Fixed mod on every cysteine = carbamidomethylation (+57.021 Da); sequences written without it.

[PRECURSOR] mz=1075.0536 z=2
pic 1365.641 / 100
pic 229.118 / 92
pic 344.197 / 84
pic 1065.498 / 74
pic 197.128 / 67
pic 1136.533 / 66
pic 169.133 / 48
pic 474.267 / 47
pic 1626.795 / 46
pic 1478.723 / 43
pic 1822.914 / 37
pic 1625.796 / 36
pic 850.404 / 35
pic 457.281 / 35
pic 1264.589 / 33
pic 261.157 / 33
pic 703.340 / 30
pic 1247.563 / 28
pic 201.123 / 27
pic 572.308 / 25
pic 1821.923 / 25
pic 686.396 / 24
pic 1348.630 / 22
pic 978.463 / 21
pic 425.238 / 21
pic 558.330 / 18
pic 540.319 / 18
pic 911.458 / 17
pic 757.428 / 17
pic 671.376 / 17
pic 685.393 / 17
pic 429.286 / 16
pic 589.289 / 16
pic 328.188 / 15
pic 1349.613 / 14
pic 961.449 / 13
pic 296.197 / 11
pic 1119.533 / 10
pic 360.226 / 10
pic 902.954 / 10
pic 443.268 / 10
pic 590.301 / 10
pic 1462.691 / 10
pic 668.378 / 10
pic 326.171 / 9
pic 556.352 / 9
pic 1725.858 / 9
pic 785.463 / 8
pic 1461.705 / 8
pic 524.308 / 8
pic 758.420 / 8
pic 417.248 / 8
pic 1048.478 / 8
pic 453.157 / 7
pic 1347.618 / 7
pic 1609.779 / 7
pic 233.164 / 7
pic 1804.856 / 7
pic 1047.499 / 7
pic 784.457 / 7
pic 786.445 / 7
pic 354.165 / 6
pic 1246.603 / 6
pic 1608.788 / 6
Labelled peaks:
169.133,VP-CO internal
197.128,VP internal
201.123,a2
229.118,b2
261.157,y2
296.197,VPV internal
326.171,EVP internal
328.188,b3
344.197,PVF internal
360.226,y3
417.248,y4
425.238,b4
443.268,VPVF internal
457.281,PVFL internal
474.267,y5
524.308,b5
558.330,PVFLT internal
589.289,y6
671.376,b6
703.340,y7
784.457,b7
850.404,y8
902.954,y17-NH3(2+)
911.458,y17(2+)
961.449,y9-NH3
978.463,y9
1047.499,y10-H2O
1048.478,y10-NH3
1065.498,y10
1136.533,y11
1247.563,y12-NH3
1264.589,y12
1347.618,y13-H2O
1348.630,y13-NH3
1365.641,y13
1461.705,y14-NH3
1478.723,y14
1625.796,y15
1626.795,y15 iso1
1821.923,y17
1822.914,y17 iso1
Putative IDs:
#1 VEVPVFLTQASQFNDGGVNK [99%]
Molecular formula: C96H149N25O31 | Theoretical neutral mass: 2148.0851 Da | Explained intensity: 83% | Bonds covered: 17 of 19 | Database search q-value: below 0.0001 | From protein: Fused isobutyryl-CoA mutase (icmF, Q6MLZ8) | Neutral mass: 2148.093 Da | Stretches of unproven order: V1-E2, N19-K20

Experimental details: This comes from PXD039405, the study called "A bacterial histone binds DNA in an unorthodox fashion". Experimental condition: organism: Bdellovibrio bacteriovorus; material: cells; extract: whole cell extract; method: Q Exactive, HCD, 120 min gradient. Digestion: trypsin. Fragment ions were generated by HCD.